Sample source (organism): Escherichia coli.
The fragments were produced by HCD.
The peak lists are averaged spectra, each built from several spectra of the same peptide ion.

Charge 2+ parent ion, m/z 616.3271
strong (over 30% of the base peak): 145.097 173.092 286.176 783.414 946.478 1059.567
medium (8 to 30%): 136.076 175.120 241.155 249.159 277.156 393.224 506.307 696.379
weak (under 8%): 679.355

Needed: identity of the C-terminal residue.
Arginine (R).

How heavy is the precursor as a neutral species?
1230.640 Da, which is the difference m/z − 1.00728 multiplied by 2.

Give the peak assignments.
  136.08 immonium Y
  145.10 a2
  173.09 b2
  175.12 y1
  249.16 internal LY-28
  277.16 internal LY
  286.18 b3
  393.22 y3
  506.31 y4
  679.36 y5-17
  696.38 y5
  783.41 y6
  946.48 y7
  1059.57 y8

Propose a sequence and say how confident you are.
TALYSW[+3.9949]LFAR (99%)

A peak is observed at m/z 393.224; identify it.
m/z 393.224 is labelled y3, which refers to the last 3 residues (FAR), charge 1+.

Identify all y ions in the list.
y1, y3, y4, y5, y6, y7 and y8.

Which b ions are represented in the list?
b2 and b3.